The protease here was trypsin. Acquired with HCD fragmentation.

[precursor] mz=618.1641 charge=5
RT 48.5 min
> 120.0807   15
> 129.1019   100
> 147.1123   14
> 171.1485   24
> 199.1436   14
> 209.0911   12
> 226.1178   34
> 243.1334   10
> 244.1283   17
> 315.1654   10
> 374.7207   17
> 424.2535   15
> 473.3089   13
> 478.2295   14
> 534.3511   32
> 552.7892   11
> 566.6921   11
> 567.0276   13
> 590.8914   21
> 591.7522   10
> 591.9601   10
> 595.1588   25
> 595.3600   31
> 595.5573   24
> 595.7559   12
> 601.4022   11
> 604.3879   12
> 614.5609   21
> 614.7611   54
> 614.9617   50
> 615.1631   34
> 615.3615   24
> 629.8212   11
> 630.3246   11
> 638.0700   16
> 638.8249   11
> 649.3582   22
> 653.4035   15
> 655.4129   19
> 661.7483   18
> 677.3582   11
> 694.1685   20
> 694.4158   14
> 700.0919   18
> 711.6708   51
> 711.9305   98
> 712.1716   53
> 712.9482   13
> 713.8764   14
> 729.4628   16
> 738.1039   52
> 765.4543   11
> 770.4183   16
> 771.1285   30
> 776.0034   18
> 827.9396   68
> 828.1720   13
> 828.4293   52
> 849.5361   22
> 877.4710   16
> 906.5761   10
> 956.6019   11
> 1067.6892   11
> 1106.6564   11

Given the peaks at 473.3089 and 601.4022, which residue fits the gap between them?
Gap of 128.0933 observed, consistent with residue mass 128.0950 for lysine (K).

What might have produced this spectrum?
1. DKAYKAVVNDATIFKLELPLKQKGVGLK (confident)

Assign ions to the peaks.
120.0807 (F immonium), 129.1019 (y1-H2O), 147.1123 (y1), 226.1178 (b2-H2O), 244.1283 (b2), 315.1654 (b3), 473.3089 (y5), 478.2295 (b4), 534.3511 (y10^2), 552.7892 (b10^2), 566.6921 (y15^3), 567.0276 (y15^3 13C), 590.8914 (y11^2), 595.1588 (y27^5), 595.3600 (y27^5 13C), 595.5573 (y27^5 13C2), 595.7559 (y27^5 13C3), 601.4022 (y6), 604.3879 (y16^3), 614.5609 (precursor-H2O^5), 614.7611 (precursor-NH3^5), 614.9617 (precursor-NH3^5 13C), 615.1631 (precursor-NH3^5 13C2), 615.3615 (precursor-NH3^5 13C3), 629.8212 (b12-H2O^2), 630.3246 (b12-H2O^2 13C), 638.0700 (y17^3), 638.8249 (b12^2), 655.4129 (y12^2), 661.7483 (y18^3), 677.3582 (b6), 700.0919 (y19^3), 729.4628 (y7), 738.1039 (y20^3), 771.1285 (y21^3), 776.0034 (y14^2), 849.5361 (y15^2), 956.6019 (y17^2), 1067.6892 (y10), 1106.6564 (y20^2)